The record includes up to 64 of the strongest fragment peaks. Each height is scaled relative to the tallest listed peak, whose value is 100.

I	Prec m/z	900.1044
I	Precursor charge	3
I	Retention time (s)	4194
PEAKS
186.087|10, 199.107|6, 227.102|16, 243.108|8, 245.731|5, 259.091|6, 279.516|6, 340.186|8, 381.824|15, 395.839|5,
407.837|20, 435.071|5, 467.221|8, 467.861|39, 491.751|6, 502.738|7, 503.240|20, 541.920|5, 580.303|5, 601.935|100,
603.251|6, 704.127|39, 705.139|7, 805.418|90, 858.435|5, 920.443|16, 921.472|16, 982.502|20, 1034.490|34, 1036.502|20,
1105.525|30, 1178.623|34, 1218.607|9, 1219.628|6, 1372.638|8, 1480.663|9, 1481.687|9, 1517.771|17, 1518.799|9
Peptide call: KNPFTYGIDWEEIANDPQLYER (0.90)
Formula: C123H176N30O39
Calculated mass: 2697.2711 Da
Bond coverage: 9 of 21
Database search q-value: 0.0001
Source protein: RQC trigger complex helicase SLH1 (SLH1, P53327)
Residues: 745-766
Organism: Saccharomyces cerevisiae
Measured neutral mass: 2697.291 Da
Stretches of unproven order: K1-I8, W10-E12, P17-Q18, Y20-R22
Peak assignments:
467.221  y3
580.303  y4
805.418  y6
920.443  y7
1034.490  y8
1105.525  y9
1218.607  y10
921.472  b8
1036.502  b9
1480.663  b12

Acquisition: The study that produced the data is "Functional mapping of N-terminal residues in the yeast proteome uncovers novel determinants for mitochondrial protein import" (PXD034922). Origin (species): Saccharomyces cerevisiae. Sample details: strain: BY4741; material: cells; genotype: ARD1-protein A tagged; treatment: bait Ard1p (NatA); extract: IgG affinity purification of translating ribosomes (sel-TRAP). Proteins were digested with trypsin. For these measurements the instrument was Q Exactive and fragmentation was done by HCD.